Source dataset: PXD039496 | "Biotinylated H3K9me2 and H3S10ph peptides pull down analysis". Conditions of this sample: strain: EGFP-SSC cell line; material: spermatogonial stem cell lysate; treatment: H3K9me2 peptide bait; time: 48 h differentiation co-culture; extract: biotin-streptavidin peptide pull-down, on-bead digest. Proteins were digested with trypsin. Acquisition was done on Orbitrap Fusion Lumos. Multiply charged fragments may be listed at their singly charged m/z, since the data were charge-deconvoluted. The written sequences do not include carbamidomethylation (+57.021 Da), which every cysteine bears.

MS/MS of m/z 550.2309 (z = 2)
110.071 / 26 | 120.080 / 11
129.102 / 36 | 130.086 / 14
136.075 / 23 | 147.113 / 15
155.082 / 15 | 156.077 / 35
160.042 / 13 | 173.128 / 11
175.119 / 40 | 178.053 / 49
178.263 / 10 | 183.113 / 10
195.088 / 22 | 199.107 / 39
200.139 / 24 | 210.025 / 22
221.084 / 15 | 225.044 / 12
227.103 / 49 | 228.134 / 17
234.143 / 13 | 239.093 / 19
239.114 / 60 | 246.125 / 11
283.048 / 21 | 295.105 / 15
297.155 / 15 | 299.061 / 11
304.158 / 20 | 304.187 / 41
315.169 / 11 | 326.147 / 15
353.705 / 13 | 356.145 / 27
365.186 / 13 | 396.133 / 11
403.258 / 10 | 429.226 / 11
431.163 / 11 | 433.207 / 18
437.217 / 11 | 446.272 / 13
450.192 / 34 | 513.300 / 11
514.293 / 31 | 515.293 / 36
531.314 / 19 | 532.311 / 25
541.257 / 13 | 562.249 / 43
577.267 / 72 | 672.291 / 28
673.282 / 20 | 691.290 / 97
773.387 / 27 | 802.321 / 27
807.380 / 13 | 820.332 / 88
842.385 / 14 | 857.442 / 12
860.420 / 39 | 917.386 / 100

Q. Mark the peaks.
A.
m/z 175.119: y1 +R
m/z 304.158: y2 +E
m/z 433.207: y3 +E
m/z 562.249: y4 +E
m/z 691.290: y5 +E
m/z 820.332: y6 +E
m/z 917.386: y7 +P
m/z 673.282: y5-H2O
m/z 802.321: y6-H2O
m/z 450.192: y7-H2O^2
m/z 155.082: a2
m/z 356.145: internal PEE

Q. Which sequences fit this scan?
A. [Gln->pyro-Glu]-QAPEEEEER (confidence 0.99)

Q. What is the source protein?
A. pre-rRNA 2'-O-ribose RNA methyltransferase FTSJ3 (Ftsj3, Q9DBE9), residues 353 to 361.

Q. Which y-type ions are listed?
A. y1, y2, y3, y4, y5, y6 and y7.

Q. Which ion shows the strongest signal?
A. mz=917.386; ion=y7; description=the last 7 residues (PEEEEER), charge 1+